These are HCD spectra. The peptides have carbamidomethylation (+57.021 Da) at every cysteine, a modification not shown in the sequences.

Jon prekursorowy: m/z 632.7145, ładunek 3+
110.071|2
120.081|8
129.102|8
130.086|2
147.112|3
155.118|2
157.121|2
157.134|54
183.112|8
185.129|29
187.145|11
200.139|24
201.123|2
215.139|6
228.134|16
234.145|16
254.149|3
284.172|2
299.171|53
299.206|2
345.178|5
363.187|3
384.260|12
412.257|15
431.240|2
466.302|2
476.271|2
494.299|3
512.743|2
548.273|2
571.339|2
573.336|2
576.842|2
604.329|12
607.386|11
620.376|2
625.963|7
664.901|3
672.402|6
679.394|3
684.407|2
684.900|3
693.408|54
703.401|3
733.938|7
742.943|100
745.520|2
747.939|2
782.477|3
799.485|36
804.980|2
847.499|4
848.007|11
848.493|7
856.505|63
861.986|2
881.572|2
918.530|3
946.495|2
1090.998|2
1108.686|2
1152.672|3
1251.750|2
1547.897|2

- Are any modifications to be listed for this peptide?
  No.

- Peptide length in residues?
  It contains 18 residues.

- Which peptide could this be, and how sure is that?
  ALNIVGDLLRKVGALESK
Probability: 99%

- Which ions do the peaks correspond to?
  y1-H2O = 129.102 | y1-NH3 = 130.086 | y1 = 147.112 | a2 = 157.134 | b2 = 185.129 | int. LN-CO = 200.139 | int. LN = 228.134 | y2 = 234.145 | b3 = 299.171 | y3-H2O = 345.178 | y3 = 363.187 | a4 = 384.260 | b4 = 412.257 | y4 = 476.271 | y9^2 = 494.299 | y16^3 = 571.339 | y6 = 604.329 | y11^2 = 607.386 | y12^2 = 664.901 | y13-H2O^2 = 684.407 | y13-NH3^2 = 684.900 | y13^2 = 693.408 | y7 = 703.401 | y14-H2O^2 = 733.938 | y14^2 = 742.943 | y15^2 = 799.485 | y16-H2O^2 = 847.499 | y16^2 = 856.505